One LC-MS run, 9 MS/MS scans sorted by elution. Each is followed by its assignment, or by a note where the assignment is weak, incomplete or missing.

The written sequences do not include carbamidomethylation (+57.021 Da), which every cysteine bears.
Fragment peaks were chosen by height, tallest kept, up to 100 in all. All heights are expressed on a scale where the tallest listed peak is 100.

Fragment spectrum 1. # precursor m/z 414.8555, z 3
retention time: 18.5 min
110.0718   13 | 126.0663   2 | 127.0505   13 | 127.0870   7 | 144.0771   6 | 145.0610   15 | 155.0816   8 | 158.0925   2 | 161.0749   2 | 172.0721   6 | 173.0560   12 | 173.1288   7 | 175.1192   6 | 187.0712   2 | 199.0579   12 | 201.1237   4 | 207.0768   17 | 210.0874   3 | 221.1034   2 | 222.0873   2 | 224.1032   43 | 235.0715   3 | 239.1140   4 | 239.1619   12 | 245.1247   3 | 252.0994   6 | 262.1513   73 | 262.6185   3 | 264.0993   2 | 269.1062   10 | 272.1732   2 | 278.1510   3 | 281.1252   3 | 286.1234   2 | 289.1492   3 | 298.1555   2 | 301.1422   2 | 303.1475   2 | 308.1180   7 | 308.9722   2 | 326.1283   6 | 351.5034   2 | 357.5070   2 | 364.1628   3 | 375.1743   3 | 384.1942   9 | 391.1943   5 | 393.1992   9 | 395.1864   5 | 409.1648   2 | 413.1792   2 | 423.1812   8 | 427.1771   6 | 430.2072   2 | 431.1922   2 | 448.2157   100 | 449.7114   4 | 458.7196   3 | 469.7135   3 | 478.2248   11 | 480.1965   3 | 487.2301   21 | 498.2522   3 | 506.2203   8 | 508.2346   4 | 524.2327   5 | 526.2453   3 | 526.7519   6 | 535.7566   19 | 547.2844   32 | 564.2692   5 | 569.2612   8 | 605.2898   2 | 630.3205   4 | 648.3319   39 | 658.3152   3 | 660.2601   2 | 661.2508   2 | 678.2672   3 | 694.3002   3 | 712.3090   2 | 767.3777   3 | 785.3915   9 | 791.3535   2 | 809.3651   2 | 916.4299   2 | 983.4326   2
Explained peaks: y1 = 175.1192, y2 = 262.1513, y3 = 391.1943, y4 = 448.2157, y5 = 547.2844, y6 = 648.3319, y7 = 785.3915, y7^2+ = 393.1992, y8 = 916.4299, y8^2+ = 458.7196, y9^2+ = 487.2301, y10^2+ = 535.7566, y10^3+ = 357.5070, y11^2+ = 564.2692, b2 = 173.0560, y1-NH3 = 158.0925, y2-NH3 = 245.1247, y4-H2O = 430.2072, y4-NH3 = 431.1922, y6-H2O = 630.3205, y7-H2O = 767.3777, y7-H2O^2+ = 384.1942, y8-H2O^2+ = 449.7114, y9-H2O^2+ = 478.2248, y10-H2O^2+ = 526.7519, b3-H2O = 252.0994, b7-H2O = 678.2672, a2 = 145.0610, int(GP-CO) = 127.0870, int(GP) = 155.0816, int(TV-CO) = 173.1288, int(GE) = 187.0712, int(TV) = 201.1237, int(HT-H2O) = 221.1034, int(HT) = 239.1140, int(MH) = 269.1062, int(PGM) = 286.1234, int(GMH) = 326.1283, int(PGMH) = 423.1812, int(GMHT) = 427.1771, int(PGMHT) = 524.2327, immonium H = 110.0718
Leading candidate: N[Deamidated]GPGMHTVGESR
Reliability: 0.99
Modifications: deamidation on N1

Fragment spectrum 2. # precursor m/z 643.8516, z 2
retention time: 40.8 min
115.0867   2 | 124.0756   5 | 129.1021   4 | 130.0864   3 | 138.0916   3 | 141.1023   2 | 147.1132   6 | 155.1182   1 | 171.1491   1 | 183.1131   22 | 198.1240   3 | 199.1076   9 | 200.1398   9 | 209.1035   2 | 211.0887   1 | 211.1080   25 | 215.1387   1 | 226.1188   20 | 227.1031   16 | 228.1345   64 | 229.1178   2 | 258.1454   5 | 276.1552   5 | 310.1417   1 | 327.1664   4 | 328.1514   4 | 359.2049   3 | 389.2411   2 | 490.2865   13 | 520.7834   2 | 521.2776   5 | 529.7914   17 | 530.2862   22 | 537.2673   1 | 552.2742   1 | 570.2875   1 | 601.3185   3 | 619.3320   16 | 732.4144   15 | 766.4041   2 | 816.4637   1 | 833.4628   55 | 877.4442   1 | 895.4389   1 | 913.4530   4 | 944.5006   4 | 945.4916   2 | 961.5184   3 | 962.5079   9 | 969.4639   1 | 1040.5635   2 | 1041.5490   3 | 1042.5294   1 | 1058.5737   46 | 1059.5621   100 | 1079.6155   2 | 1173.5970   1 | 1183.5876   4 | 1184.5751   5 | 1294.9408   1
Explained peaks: y1 = 147.1132, y2 = 276.1552, y3 = 389.2411, y4 = 490.2865, y5 = 619.3320, y6 = 732.4144, y7 = 833.4628, y8 = 962.5079, y9 = 1059.5621, y9^2+ = 530.2862, y10 = 1173.5970, b2 = 228.1345, y1-H2O = 129.1021, y1-NH3 = 130.0864, y2-H2O = 258.1454, y5-H2O = 601.3185, y8-H2O = 944.5006, y8-NH3 = 945.4916, y9-H2O = 1041.5490, y9-NH3 = 1042.5294, y9-H2O^2+ = 521.2776, b2-NH3 = 211.1080, b5-H2O = 537.2673, a2 = 200.1398, int(PQ[Deamidated]-CO) = 199.1076, int(TL) = 215.1387, int(PQ[Deamidated]) = 227.1031, int(PQ[Deamidated]T-H2O) = 310.1417, int(PQ[Deamidated]T) = 328.1514
Leading candidate: INPQ[Deamidated]TLETLEK
Reliability: 0.75
Competing matches: INPQTLETLEK at M+1 0.15
Either deamidation, or the instrument picked a heavier isotope.

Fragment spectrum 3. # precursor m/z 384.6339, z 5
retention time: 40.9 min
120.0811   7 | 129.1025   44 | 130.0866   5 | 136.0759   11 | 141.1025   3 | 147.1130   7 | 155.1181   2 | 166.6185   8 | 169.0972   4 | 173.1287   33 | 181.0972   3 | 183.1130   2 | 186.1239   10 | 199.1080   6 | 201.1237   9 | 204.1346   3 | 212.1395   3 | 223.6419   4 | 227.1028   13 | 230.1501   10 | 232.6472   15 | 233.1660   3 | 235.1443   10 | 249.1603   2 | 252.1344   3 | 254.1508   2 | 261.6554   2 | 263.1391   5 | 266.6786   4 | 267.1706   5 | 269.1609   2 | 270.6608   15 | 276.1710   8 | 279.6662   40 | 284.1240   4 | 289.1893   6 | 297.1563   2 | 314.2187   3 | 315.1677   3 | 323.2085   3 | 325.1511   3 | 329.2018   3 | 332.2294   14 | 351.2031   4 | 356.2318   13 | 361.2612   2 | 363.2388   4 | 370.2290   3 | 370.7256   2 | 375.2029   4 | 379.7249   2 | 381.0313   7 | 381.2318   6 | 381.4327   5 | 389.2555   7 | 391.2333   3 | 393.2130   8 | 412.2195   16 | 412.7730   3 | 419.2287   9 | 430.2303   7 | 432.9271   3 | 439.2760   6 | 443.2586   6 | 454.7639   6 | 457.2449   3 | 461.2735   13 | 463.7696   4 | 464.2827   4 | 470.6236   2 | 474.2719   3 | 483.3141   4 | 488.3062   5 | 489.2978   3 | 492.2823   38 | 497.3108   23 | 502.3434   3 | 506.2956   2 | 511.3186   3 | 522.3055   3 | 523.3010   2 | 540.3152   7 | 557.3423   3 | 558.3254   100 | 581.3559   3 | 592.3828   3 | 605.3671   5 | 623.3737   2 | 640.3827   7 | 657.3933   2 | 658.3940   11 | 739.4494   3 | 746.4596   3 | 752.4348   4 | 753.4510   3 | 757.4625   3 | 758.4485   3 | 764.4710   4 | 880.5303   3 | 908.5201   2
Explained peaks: y1 = 147.1130, y3 = 332.2294, y3^2+ = 166.6185, y4 = 461.2735, y5 = 558.3254, y5^2+ = 279.6662, y6 = 657.3933, y6^2+ = 329.2018, y7 = 758.4485, y7^2+ = 379.7249, y9^2+ = 463.7696, b2 = 230.1501, b3 = 393.2130, b4 = 492.2823, b5 = 605.3671, b6 = 752.4348, b7 = 880.5303, b8^2+ = 497.3108, b10^2+ = 581.3559, y1-H2O = 129.1025, y1-NH3 = 130.0866, y3-H2O = 314.2187, y4-H2O = 443.2586, y5-H2O = 540.3152, y5-H2O^2+ = 270.6608, y9-H2O = 908.5201, y9-H2O^2+ = 454.7639, b2-H2O = 212.1395, b3-H2O = 375.2029, b4-H2O = 474.2719, b8-H2O^2+ = 488.3062, p-H2O^5+ = 381.0313, p-NH3^5+ = 381.2318, p^3+ = 640.3827, int(PA-CO) = 141.1025, int(PA) = 169.0972, int(TV-CO) = 173.1287, int(TV-H2O) = 183.1130, int(GK) = 186.1239, int(PE-CO) = 199.1080, int(TV) = 201.1237, int(PE) = 227.1028, int(YV-CO) = 235.1443, int(YV) = 263.1391, int(FK) = 276.1710, int(PEG) = 284.1240, int(EGK-H2O) = 297.1563, int(EGK) = 315.1677, int(IFK) = 389.2555, int(KYV) = 391.2333, int(PEGK) = 412.2195, int(IFKI) = 502.3434, immonium F = 120.0811, immonium Y = 136.0759, p-NH3^5+ 13C = 381.4327
Leading candidate: TKYVIFKIPATVPEGKK
Reliability: 0.99
Modifications: none

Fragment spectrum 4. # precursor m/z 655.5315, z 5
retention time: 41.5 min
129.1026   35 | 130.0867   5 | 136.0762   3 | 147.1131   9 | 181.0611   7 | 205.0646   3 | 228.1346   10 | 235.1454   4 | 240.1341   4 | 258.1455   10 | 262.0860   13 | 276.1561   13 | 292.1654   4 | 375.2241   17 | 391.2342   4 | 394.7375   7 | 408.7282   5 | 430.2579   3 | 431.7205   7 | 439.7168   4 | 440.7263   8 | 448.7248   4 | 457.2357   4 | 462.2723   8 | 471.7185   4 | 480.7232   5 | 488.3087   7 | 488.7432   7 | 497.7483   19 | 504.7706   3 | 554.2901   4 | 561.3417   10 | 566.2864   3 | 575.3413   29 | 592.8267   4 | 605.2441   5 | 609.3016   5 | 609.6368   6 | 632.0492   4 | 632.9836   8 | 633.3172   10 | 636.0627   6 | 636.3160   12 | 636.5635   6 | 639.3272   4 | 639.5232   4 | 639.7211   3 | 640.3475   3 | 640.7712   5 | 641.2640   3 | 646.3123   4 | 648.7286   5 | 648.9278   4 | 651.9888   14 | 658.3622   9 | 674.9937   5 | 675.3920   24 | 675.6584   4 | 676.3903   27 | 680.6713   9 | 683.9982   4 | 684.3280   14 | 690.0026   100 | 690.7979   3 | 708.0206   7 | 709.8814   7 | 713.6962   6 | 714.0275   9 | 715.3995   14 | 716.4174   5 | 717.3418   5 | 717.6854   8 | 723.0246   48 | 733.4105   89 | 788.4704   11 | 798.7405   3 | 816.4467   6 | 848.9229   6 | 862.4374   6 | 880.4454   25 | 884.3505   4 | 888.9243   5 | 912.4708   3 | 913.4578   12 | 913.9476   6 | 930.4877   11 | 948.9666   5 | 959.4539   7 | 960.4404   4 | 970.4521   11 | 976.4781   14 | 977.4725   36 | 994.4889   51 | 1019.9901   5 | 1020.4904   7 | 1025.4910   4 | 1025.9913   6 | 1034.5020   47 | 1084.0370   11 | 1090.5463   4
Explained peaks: y1 = 147.1131, y2 = 276.1561, y3 = 375.2241, y4 = 488.3087, y5 = 575.3413, y6 = 676.3903, y7 = 733.4105, y8 = 880.4454, y8^2+ = 440.7263, y9 = 994.4889, y9^2+ = 497.7483, y10^2+ = 554.2901, b2 = 292.1654, b3 = 391.2342, b4 = 462.2723, b5 = 561.3417, b7 = 788.4704, b7^2+ = 394.7375, b8^2+ = 430.2579, b11^2+ = 592.8267, b13^2+ = 709.8814, b15^2+ = 848.9229, b15^3+ = 566.2864, b16^3+ = 609.3016, b17^2+ = 948.9666, b17^3+ = 632.9836, b18^2+ = 977.4725, b18^3+ = 651.9888, b19^2+ = 1034.5020, b19^3+ = 690.0026, b20^2+ = 1084.0370, b20^3+ = 723.0246, b22^3+ = 798.7405, y1-H2O = 129.1026, y1-NH3 = 130.0867, y2-H2O = 258.1455, y7-H2O = 715.3995, y8-CH4SO = 816.4467, y8-H2O = 862.4374, y8-CH4SO^2+ = 408.7282, y8-H2O^2+ = 431.7205, y9-CH4SO = 930.4877, y9-H2O = 976.4781, y9-H2O^2+ = 488.7432, y10-NH3 = 1090.5463, b6-NH3 = 658.3622, b19-H2O^2+ = 1025.4910, b19-NH3^2+ = 1025.9913, int(M[Oxidation]G) = 205.0646, int(NL) = 228.1346, int(NM[Oxidation]) = 262.0860, immonium Y = 136.0762, b16^3+ 13C = 609.6368, b17^3+ 13C = 633.3172
Leading candidate: KYVAVNLATSHPHYDEAGNVLNM[Oxidation]GTSIVEK
Reliability: 0.99
Modifications: oxidation on M23

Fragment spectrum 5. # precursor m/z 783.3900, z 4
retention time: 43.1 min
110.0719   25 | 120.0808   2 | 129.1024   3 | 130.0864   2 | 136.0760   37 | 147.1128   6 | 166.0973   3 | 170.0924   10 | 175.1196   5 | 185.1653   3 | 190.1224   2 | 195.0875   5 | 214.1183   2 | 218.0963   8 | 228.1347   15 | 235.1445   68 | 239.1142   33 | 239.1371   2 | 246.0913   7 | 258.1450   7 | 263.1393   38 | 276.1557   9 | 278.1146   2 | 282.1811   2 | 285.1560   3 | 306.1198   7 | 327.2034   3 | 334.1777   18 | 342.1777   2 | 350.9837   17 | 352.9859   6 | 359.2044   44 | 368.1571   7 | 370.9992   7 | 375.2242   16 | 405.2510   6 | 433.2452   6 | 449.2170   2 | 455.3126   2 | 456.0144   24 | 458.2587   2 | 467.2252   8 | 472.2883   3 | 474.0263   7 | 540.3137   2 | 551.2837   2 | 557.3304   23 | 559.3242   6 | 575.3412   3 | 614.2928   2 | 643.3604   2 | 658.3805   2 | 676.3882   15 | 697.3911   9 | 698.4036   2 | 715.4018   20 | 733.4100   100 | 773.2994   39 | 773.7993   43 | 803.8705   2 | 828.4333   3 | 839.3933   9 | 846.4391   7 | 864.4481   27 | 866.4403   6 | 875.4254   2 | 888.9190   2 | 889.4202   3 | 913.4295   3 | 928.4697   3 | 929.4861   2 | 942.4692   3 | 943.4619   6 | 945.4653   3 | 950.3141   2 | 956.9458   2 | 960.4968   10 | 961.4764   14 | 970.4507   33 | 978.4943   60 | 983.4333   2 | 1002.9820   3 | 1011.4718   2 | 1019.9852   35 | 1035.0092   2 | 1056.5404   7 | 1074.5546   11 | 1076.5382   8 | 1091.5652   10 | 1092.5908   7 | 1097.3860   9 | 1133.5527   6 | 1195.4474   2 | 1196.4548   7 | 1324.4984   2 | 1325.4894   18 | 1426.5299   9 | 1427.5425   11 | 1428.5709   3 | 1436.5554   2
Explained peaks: y1 = 147.1128, y2 = 276.1557, y3 = 375.2242, y5 = 575.3412, y6 = 676.3882, y7 = 733.4100, y8 = 864.4481, y9 = 978.4943, b2 = 263.1393, b3 = 334.1777, b4 = 433.2452, b10 = 1056.5404, b17^2+ = 913.4295, b18^2+ = 970.4507, b19^2+ = 1019.9852, b21^2+ = 1133.5527, y1-H2O = 129.1024, y1-NH3 = 130.0864, y2-H2O = 258.1450, y5-H2O = 557.3304, y6-H2O = 658.3805, y7-H2O = 715.4018, y8-H2O = 846.4391, y10-NH3 = 1074.5546, b19-NH3^2+ = 1011.4718, a2 = 235.1445, a4 = 405.2510, int(VN) = 214.1183, int(NM-CO) = 218.0963, int(NL) = 228.1347, int(NM) = 246.0913, int(AVN) = 285.1560, int(VNL) = 327.2034, int(AGNV) = 342.1777, immonium H = 110.0719, immonium Y = 136.0760
Leading candidate: YVAVNLATSHPHYDEAGNVLNMGTSIVEK at M+1
Reliability: 0.90
Modifications: none

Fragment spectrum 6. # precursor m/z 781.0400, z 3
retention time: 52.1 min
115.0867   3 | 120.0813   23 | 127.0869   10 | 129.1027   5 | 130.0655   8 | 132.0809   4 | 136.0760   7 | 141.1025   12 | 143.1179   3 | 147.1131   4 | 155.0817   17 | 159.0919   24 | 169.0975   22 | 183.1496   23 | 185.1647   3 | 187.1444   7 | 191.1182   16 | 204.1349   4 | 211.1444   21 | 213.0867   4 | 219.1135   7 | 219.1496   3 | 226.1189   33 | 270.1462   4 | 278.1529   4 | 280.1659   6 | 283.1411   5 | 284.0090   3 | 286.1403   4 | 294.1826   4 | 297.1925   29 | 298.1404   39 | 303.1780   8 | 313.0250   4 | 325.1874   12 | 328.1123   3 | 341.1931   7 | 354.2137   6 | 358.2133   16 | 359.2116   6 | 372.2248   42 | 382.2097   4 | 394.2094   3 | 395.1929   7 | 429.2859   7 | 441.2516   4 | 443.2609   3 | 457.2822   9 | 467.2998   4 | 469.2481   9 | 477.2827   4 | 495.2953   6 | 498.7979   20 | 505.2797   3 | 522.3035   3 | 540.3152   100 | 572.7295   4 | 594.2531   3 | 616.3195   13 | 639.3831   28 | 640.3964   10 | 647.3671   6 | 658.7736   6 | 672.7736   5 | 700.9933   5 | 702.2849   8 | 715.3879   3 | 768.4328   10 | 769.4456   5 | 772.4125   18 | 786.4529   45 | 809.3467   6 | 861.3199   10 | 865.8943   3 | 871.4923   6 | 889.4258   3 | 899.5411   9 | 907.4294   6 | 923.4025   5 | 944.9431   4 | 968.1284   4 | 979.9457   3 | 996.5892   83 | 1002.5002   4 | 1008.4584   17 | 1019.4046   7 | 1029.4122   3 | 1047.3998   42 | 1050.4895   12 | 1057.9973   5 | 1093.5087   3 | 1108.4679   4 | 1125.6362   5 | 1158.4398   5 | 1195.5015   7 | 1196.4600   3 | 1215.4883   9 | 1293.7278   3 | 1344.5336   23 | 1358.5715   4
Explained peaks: y1 = 147.1131, y4 = 372.2248, y5 = 443.2609, y6 = 540.3152, y7 = 639.3831, y8 = 786.4529, y9 = 899.5411, y10 = 996.5892, y10^2+ = 498.7979, y11 = 1125.6362, y13 = 1293.7278, y13^2+ = 647.3671, b5 = 702.2849, y1-H2O = 129.1027, y4-H2O = 354.2137, int(APG) = 226.1189, int(PAE) = 298.1404, int(PLF) = 358.2133, int(PAPGA) = 394.2094, int(PAEP) = 395.1929, int(PLFV) = 457.2822, immonium F = 120.0813, immonium W = 159.0919
Leading candidate: WREDDCWPAEPLFVPAPGAK
Reliability: 0.99
Modifications: only the fixed ones

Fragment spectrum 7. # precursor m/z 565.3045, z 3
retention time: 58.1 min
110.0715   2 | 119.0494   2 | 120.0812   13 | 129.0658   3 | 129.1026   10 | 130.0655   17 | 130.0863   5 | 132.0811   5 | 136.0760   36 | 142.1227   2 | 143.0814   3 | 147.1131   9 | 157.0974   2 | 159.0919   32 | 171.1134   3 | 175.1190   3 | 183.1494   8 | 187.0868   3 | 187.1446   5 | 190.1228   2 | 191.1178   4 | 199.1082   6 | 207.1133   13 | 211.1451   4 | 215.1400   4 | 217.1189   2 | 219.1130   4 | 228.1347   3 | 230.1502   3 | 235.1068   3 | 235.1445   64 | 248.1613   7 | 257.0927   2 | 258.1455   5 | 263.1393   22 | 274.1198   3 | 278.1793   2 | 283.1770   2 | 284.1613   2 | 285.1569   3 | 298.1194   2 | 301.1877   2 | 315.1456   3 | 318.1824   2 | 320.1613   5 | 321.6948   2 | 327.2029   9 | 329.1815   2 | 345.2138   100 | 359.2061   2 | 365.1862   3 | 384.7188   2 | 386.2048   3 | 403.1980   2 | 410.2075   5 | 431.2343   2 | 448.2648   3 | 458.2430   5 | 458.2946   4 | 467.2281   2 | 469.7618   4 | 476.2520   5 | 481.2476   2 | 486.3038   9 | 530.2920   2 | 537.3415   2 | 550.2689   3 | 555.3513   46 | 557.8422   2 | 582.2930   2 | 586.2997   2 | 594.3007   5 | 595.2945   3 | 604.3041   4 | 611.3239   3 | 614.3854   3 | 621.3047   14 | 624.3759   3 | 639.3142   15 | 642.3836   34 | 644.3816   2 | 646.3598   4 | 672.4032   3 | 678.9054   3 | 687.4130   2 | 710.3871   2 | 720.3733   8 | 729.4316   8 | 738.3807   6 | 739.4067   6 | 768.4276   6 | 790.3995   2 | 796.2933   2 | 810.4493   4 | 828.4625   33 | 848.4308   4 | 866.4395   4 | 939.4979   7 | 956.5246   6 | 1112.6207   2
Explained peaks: y1 = 147.1131, y2 = 248.1613, y3 = 345.2138, y4 = 458.2946, y5 = 555.3513, y5^2+ = 278.1793, y6 = 642.3836, y6^2+ = 321.6948, y7 = 828.4625, y8 = 956.5246, y10 = 1112.6207, b2 = 263.1393, b3 = 410.2075, b4 = 481.2476, b5 = 582.2930, b6 = 639.3142, b7 = 738.3807, b8 = 866.4395, y1-H2O = 129.1026, y1-NH3 = 130.0863, y2-H2O = 230.1502, y3-H2O = 327.2029, y5-H2O = 537.3415, y6-H2O = 624.3759, y7-H2O = 810.4493, y8-NH3 = 939.4979, y8-H2O^2+ = 469.7618, b6-H2O = 621.3047, b7-H2O = 720.3733, b8-H2O = 848.4308, a2 = 235.1445, a6 = 611.3239, a7 = 710.3871, int(GV) = 157.0974, int(PT-CO) = 171.1134, int(PI-CO) = 183.1494, int(FA-CO) = 191.1178, int(PT) = 199.1082, int(PI) = 211.1451, int(FA) = 219.1130, int(VQ) = 228.1347, int(TGV) = 258.1455, int(WS) = 274.1198, int(GVQ) = 285.1569, int(QW) = 315.1456, int(VFA) = 318.1824, int(FAT) = 320.1613, int(ATGV) = 329.1815, int(TGVQ) = 386.2048, immonium F = 120.0812, immonium Y = 136.0760, immonium W = 159.0919
Leading candidate: YVFATGVQWSPIPTK
Reliability: 0.99
Modifications: none

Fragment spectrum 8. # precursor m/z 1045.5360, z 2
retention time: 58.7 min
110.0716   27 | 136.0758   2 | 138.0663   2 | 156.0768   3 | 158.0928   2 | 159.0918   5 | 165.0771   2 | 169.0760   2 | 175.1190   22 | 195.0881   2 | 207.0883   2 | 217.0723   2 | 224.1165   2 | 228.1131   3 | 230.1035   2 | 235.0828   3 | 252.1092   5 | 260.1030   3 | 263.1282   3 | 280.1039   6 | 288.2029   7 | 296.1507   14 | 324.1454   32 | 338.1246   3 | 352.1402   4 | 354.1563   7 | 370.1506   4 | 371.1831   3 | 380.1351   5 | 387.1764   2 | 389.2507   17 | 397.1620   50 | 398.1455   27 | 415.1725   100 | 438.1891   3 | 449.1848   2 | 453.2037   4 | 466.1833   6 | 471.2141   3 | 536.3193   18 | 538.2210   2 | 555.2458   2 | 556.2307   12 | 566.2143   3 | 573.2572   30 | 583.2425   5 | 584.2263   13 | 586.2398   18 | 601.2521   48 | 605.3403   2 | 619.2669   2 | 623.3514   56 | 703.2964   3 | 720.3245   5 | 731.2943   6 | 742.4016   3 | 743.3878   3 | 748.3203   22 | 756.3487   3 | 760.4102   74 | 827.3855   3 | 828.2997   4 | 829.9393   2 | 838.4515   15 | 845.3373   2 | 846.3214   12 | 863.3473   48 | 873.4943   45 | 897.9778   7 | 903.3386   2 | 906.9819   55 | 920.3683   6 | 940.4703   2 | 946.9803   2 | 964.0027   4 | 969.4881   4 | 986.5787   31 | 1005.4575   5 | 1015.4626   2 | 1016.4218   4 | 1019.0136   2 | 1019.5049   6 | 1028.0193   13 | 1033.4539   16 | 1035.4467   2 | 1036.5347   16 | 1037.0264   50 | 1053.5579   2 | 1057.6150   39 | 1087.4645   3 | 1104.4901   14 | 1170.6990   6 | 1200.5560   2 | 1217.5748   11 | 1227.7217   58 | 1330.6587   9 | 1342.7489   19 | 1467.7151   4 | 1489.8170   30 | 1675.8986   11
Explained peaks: y1 = 175.1190, y2 = 288.2029, y3 = 389.2507, y4 = 536.3193, y5 = 623.3514, y6 = 760.4102, y7 = 873.4943, y8 = 986.5787, y9 = 1057.6150, y10 = 1170.6990, y11 = 1227.7217, y12 = 1342.7489, y13 = 1489.8170, y14 = 1675.8986, y14^2+ = 838.4515, y15^2+ = 906.9819, y16^2+ = 964.0027, b3 = 415.1725, b4 = 601.2521, b5 = 748.3203, b6 = 863.3473, b7 = 920.3683, b8 = 1033.4539, b9 = 1104.4901, b10 = 1217.5748, b11 = 1330.6587, b12 = 1467.7151, y1-NH3 = 158.0928, y5-H2O = 605.3403, y6-H2O = 742.4016, y6-NH3 = 743.3878, y14-NH3^2+ = 829.9393, y15-H2O^2+ = 897.9778, b2-H2O = 260.1030, b3-H2O = 397.1620, b3-NH3 = 398.1455, b4-H2O = 583.2425, b4-NH3 = 584.2263, b5-NH3 = 731.2943, b6-H2O = 845.3373, b6-NH3 = 846.3214, b7-NH3 = 903.3386, b8-NH3 = 1016.4218, b9-NH3 = 1087.4645, b10-NH3 = 1200.5560, a3 = 387.1764, a4 = 573.2572, a5 = 720.3245, a8 = 1005.4575, p-H2O^2+ = 1036.5347, p-NH3^2+ = 1037.0264, int(NH-CO) = 224.1165, int(NH) = 252.1092, int(HW-CO) = 296.1507, int(HW) = 324.1454, int(NHW) = 438.1891, int(WFD) = 449.1848, int(HWF) = 471.2141, int(HWFD) = 586.2398, immonium H = 110.0716, immonium Y = 136.0758, immonium W = 159.0918
Leading candidate: YNHWFDGLALLHSFTIR
Reliability: 0.99
Modifications: none

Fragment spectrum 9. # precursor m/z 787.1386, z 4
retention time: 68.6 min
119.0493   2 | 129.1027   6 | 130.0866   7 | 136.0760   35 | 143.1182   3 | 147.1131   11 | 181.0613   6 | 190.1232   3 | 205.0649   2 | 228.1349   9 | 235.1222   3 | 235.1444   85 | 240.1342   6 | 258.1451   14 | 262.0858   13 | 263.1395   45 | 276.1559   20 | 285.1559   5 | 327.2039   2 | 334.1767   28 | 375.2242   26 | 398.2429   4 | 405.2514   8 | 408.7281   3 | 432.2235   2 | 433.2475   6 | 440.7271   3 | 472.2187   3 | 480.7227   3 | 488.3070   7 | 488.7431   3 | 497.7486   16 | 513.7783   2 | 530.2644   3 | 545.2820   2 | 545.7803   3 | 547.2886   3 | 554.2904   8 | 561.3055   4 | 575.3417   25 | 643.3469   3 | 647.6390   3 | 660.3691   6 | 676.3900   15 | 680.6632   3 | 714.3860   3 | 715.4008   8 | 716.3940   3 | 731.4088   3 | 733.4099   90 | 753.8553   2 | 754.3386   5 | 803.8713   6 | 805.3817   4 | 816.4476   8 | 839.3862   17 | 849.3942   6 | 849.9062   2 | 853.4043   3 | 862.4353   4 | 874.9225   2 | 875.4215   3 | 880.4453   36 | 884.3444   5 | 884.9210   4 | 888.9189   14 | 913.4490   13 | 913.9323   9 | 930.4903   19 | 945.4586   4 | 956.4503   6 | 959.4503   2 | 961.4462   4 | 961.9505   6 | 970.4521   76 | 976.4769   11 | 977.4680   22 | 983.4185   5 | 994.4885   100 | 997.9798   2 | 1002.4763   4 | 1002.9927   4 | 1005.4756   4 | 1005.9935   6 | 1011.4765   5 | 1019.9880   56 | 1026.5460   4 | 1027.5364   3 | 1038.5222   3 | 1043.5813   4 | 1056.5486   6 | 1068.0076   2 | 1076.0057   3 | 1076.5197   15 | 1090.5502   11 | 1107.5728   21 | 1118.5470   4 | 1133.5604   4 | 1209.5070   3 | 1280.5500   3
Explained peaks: y1 = 147.1131, y2 = 276.1559, y3 = 375.2242, y4 = 488.3070, y5 = 575.3417, y6 = 676.3900, y7 = 733.4099, y8 = 880.4453, y8^2+ = 440.7271, y9 = 994.4885, y9^2+ = 497.7486, y10 = 1107.5728, y10^2+ = 554.2904, b2 = 263.1395, b3 = 334.1767, b4 = 433.2475, b5 = 547.2886, b6 = 660.3691, b7 = 731.4088, b10 = 1056.5486, b15^2+ = 849.3942, b16^2+ = 884.9210, b18^2+ = 970.4521, b19^2+ = 1019.9880, b20^2+ = 1076.5197, b21^2+ = 1133.5604, y1-H2O = 129.1027, y1-NH3 = 130.0866, y2-H2O = 258.1451, y7-H2O = 715.4008, y8-CH4SO = 816.4476, y8-H2O = 862.4353, y8-CH4SO^2+ = 408.7281, y9-CH4SO = 930.4903, y9-H2O = 976.4769, y9-NH3 = 977.4680, y9-H2O^2+ = 488.7431, y10-CH4SO = 1043.5813, y10-NH3 = 1090.5502, y10-H2O^2+ = 545.2820, y10-NH3^2+ = 545.7803, b5-NH3 = 530.2644, b6-NH3 = 643.3469, b7-NH3 = 714.3860, b18-H2O^2+ = 961.4462, b19-NH3^2+ = 1011.4765, b20-NH3^2+ = 1068.0076, a2 = 235.1444, a4 = 405.2514, int(M[Oxidation]G) = 205.0649, int(NL) = 228.1349, int(NM[Oxidation]) = 262.0858, int(AVN) = 285.1559, int(VNL) = 327.2039, int(AVNL) = 398.2429, immonium Y = 136.0760, b18-H2O^2+ 13C = 961.9505
Leading candidate: YVAVNLATSHPHYDEAGNVLNM[Oxidation]GTSIVEK
Reliability: 0.99
Modifications: oxidation on M22

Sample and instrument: organism=Homo sapiens. The peptides result from digestion with trypsin. The spectra were recorded with HCD fragmentation.